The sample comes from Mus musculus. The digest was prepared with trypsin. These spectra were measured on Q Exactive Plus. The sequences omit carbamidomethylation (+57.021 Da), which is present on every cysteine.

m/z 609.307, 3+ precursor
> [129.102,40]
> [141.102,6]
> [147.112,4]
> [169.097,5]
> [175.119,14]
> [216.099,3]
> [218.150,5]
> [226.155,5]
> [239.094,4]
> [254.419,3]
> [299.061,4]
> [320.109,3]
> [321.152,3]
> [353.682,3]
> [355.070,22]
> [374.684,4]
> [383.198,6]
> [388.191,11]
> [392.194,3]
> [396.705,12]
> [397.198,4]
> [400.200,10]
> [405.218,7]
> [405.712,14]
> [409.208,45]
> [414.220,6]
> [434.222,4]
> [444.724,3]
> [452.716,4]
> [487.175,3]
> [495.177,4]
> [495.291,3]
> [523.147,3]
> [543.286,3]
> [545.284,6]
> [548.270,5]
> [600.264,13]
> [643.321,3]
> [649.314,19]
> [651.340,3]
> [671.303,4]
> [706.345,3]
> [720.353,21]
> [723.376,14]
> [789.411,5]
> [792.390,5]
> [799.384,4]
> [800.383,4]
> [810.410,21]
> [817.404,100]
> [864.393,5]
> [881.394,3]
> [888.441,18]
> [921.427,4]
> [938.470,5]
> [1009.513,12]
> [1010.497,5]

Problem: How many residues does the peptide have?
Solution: 18 residues long.

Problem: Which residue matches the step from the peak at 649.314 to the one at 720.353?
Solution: It works out to 71.039, which fits alanine (A) (residue mass 71.037).

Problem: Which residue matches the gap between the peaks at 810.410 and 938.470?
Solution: Difference 128.060, in line with glutamine (Q) (residue mass 128.059).

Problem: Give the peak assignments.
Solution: 147.112 y1 +K; 218.150 y2 +A; 434.222 y4 +SE; 548.270 y5 +N; 649.314 y6 +T; 720.353 y7 +A; 817.404 y8 +P; 409.208 y8++; 888.441 y9 +A; 444.724 y9++; 226.155 b2 +KP; 495.291 b5 +PTA; 723.376 b7 +NN; 810.410 b8 +S; 405.712 b8++; 938.470 b9 +Q; 1009.513 b10 +A; 129.102 y1-H2O; 799.384 y8-H2O; 800.383 y8-NH3; 400.200 y8-H2O++; 706.345 b7-NH3; 353.682 b7-NH3++; 792.390 b8-H2O; 396.705 b8-H2O++; 397.198 b8-NH3++; 141.102 AP-CO internal; 169.097 AP internal; 216.099 SQ internal; 600.264 PATNSE internal

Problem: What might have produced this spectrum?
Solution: KPPTANNSQAPATNSEAK (0.99)

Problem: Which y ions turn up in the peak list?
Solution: y1, y2, y4, y5, y6, y7, y8 and y9.